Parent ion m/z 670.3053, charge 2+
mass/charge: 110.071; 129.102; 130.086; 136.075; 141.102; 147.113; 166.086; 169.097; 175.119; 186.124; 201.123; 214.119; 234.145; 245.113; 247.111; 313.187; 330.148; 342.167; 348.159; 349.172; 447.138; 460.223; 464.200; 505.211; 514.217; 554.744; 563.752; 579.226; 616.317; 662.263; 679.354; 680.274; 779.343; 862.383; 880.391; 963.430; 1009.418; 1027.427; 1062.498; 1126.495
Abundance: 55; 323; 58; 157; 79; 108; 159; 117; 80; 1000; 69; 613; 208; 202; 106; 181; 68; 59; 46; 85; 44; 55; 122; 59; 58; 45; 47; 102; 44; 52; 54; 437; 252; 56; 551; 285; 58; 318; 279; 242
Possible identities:
1. NVVM[Oxidation]TVTDDDSK: firm, 99%
Modified residues: oxidation on M4; Matched intensity: 85%; Bonds covered: 10 of 11; Neutral mass: 1338.596 Da; Cleavage: one end was not made by the enzyme
Peak annotations: 129.102 (y(1)-H2O), 130.086 (y(1)-NH3), 147.113 (y(1)), 186.124 (a(2)), 201.123 (TV internal), 214.119 (b(2)), 234.145 (y(2)), 247.111 (VM[Oxidation] internal), 313.187 (b(3)), 330.148 (VM[Oxidation]T-H2O internal), 348.159 (VM[Oxidation]T internal), 349.172 (y(3)), 447.138 (TDDD internal), 460.223 (b(4)), 464.200 (y(4)), 505.211 (y(9)-H2O++), 514.217 (y(9)++), 554.744 (y(10)-H2O++), 563.752 (y(10)++), 579.226 (y(5)), 662.263 (y(6)-H2O), 680.274 (y(6)), 779.343 (y(7)), 862.383 (y(8)-H2O), 880.391 (y(8)), 963.430 (y(9)-CH4SO), 1009.418 (y(9)-H2O), 1027.427 (y(9)), 1062.498 (y(10)-CH4SO), 1126.495 (y(10))

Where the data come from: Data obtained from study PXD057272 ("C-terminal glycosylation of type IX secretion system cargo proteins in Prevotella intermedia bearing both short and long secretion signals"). Biological source: Prevotella intermedia ATCC 25611 = DSM 20706. Recorded for this sample: strain: ATCC 25611; medium: brain-heart infusion and tryptic soy broth with hemin, vitamin K and cysteine; time: 24 h growth. The sample was digested using trypsin. Note that the instrument was Orbitrap Fusion Lumos.